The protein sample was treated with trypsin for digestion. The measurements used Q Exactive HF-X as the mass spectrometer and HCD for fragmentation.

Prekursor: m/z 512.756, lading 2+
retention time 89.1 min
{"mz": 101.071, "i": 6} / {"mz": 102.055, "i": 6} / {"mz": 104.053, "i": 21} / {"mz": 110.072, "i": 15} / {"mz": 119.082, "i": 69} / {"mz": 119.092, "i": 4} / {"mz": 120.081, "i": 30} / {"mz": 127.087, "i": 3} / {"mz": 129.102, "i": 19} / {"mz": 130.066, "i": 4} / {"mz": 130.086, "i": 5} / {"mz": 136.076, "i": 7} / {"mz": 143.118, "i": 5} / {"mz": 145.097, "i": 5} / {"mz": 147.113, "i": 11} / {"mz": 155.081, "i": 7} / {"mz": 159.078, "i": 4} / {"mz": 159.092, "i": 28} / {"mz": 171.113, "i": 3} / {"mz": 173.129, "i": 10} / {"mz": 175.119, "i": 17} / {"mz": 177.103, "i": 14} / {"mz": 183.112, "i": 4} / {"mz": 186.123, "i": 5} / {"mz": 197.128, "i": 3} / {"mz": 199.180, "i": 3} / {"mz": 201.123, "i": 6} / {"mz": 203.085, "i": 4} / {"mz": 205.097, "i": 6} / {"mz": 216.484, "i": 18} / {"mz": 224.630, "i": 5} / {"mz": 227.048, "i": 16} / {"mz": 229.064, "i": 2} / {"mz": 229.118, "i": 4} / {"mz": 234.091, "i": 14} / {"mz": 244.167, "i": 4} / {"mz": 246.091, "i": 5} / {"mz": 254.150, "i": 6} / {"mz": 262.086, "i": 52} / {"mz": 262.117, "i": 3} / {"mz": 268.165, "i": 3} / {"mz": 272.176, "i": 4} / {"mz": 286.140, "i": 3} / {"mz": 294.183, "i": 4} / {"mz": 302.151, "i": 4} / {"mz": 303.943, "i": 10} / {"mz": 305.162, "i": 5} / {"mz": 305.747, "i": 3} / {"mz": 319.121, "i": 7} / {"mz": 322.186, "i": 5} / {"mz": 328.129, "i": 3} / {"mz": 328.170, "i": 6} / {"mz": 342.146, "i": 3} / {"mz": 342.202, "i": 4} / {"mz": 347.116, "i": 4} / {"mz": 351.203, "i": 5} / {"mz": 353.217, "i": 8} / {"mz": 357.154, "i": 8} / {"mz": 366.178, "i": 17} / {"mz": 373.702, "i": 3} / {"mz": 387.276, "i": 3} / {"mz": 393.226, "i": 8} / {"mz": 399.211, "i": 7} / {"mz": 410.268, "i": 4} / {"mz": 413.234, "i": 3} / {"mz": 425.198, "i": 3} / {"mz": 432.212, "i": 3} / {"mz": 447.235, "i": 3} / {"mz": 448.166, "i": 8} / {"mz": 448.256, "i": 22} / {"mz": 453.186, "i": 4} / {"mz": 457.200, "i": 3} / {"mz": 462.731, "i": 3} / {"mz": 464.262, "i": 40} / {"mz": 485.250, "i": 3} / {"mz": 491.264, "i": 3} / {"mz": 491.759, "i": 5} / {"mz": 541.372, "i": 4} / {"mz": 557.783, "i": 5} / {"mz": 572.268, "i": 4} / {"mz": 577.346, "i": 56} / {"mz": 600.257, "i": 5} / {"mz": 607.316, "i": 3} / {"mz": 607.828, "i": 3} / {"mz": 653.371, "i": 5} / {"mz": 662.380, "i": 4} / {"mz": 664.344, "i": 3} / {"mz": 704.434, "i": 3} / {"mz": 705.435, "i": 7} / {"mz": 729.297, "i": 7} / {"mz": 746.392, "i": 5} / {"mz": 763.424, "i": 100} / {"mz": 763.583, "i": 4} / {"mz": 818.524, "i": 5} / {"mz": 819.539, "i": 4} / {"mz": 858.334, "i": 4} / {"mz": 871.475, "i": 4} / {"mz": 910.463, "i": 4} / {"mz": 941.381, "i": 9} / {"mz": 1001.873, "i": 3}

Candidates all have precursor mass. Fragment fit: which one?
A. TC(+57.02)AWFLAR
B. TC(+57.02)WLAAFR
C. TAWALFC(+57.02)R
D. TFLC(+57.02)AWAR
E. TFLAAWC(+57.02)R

Answer: B
b and y ions with a match: 3 for A, 8 for B, 1 for C, 1 for D and 1 for E.

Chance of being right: 99%
Ions assigned: y1 = 175.119 | y2 = 322.186 | y3 = 393.226 | y4 = 464.262 | y5 = 577.346 | y6 = 763.424 | b2 = 262.086 | b3 = 448.166 | y2-NH3 = 305.162 | y4-NH3 = 447.235 | y6-NH3 = 746.392 | y6-NH3++ = 373.702 | a2 = 234.091 | Imm-F = 120.081 | Imm-W = 159.092